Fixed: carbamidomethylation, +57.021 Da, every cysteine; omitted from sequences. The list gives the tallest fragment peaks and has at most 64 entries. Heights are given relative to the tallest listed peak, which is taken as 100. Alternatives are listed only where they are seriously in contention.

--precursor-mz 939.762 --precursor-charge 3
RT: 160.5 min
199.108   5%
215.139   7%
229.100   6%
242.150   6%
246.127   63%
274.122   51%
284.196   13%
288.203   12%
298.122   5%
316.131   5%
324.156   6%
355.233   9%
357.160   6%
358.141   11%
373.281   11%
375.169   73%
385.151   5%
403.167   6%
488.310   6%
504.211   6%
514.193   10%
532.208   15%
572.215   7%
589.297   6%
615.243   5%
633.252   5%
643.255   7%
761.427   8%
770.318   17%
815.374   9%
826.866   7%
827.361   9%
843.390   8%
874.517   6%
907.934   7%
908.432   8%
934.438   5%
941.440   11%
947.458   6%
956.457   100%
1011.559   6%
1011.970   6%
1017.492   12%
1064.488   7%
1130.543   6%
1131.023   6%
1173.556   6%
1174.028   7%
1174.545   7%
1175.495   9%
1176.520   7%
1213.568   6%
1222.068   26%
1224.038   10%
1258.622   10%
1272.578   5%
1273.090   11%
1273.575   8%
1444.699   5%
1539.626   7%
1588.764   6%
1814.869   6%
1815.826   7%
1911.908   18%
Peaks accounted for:
956.457,y16++
375.169,b3+
246.127,a2+
274.122,b2+
1222.068,y21++
1911.908,y16+
532.208,PSMSE internal
1273.090,y22++ 13C
373.281,y3+
1258.622,y10+
908.432,y15++ 13C
761.427,y6+
215.139,LT internal
907.934,y15++
1064.488,y18++
1588.764,y13+
357.160,b3-H2O+
1814.869,y15+
947.458,y16-H2O++
324.156,EPP internal
1011.559,y8+
874.517,y7+
488.310,y4+
403.167,PSMS internal
1011.970,y17-H2O++
1213.568,y21-NH3++
1272.578,y22++
1444.699,y11+
316.131,PSM internal
298.122,PSM-H2O internal
199.108,TP internal
Candidate: CLTPSMSEPPEGSWSCHLCLDLLK (confidence 0.99)
Modifications: only the fixed ones
Formula: C120H189N31O39S4
Bond coverage: 13 of 23
Protein's organism: Homo sapiens
Precursor neutral mass: 2816.264 Da

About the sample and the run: Sampled organism(s): Homo sapiens. Conditions of this sample: strain: LoVo. How were the ions fragmented? By HCD.